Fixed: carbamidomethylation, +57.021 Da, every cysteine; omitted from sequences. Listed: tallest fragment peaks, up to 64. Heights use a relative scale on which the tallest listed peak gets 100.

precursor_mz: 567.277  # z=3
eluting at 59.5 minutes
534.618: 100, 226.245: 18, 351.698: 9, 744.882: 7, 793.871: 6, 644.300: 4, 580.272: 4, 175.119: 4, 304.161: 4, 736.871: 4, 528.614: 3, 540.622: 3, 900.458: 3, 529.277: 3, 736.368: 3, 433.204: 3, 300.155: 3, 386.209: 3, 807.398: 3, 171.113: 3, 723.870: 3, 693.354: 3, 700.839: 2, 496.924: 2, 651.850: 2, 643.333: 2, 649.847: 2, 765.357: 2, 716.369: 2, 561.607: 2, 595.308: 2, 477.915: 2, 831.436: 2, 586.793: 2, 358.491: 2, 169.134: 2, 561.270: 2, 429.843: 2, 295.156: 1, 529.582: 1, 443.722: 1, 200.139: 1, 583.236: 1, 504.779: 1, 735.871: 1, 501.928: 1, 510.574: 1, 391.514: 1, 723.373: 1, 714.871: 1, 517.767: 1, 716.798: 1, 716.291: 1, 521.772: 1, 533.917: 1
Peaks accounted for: 175.12 y1, 304.16 y2, 433.20 y3, 295.16 y4(2+), 351.70 y5(2+), 644.30 y9(2+), 700.84 y10(2+), 765.36 y11(2+), 510.57 y11(3+), 793.87 y12(2+), 529.58 y12(3+), 171.11 b2, 300.16 b3, 831.44 b7, 386.21 y6-98(2+), 443.72 y7-98(2+), 521.77 y8-98(2+), 595.31 y9-98(2+), 651.85 y10-98(2+), 716.37 y11-98(2+), 744.88 y12-98(2+), 900.46 b8-98, 649.85 b11-98(2+), 534.62 parent-98(3+), 561.27 parent-18(3+), 561.61 parent-17(3+)
Likeliest peptide: LGELFRDS(ph)IREER [confident, 99%]
Monoisotopic mass: 1698.8090 Da
Matched intensity: 70%
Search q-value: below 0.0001

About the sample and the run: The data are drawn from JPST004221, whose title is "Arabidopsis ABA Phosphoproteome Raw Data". Sample from Arabidopsis thaliana. Conditions of this sample: strain: Col-0; genotype: wild type; material: root; treatment: abscisic acid (ABA); dose: 50 µM; time: 0 min; extract: phosphopeptide enrichment (HAMMOC). The proteins were cleaved with trypsin. Spectra from Q Exactive, fragmentation method HCD.